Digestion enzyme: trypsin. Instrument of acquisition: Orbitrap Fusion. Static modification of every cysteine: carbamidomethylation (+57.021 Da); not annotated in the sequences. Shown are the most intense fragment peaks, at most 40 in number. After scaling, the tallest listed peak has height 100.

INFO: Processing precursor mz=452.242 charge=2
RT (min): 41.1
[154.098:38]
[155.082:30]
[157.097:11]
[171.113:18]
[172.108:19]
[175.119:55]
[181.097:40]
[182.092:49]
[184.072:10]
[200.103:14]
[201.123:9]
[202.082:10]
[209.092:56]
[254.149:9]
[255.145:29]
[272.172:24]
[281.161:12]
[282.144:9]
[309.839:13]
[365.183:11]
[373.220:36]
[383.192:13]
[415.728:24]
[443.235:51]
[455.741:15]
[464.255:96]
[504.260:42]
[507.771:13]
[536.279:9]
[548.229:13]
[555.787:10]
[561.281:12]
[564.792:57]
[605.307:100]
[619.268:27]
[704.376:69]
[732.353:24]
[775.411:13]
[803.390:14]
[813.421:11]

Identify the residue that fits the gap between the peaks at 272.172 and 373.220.
Spacing 101.048 -> threonine (T), residue mass 101.048.

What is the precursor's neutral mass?
That works out to 902.469 Da: (m/z − 1.00728) × 2.

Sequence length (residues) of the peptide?
Peptide length = 8 residues.

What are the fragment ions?
m/z 172.108: a2
m/z 175.119: y1
m/z 182.092: b2-H2O
m/z 200.103: b2
m/z 201.123: internal-VT
m/z 255.145: y2-NH3
m/z 272.172: y2
m/z 281.161: b3-H2O
m/z 282.144: b3-NH3
m/z 373.220: y3
m/z 383.192: b4-NH3
m/z 443.235: prec-H2O^2+
m/z 504.260: y4
m/z 605.307: y5
m/z 704.376: y6
m/z 775.411: y7

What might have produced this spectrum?
QAVTMTPR
Reliability: 0.90
Apparently also in the isolation window: VALAEEDR [z=2] - b2 171.113, y4 548.229, y5 619.268, y6 732.353, y7 803.390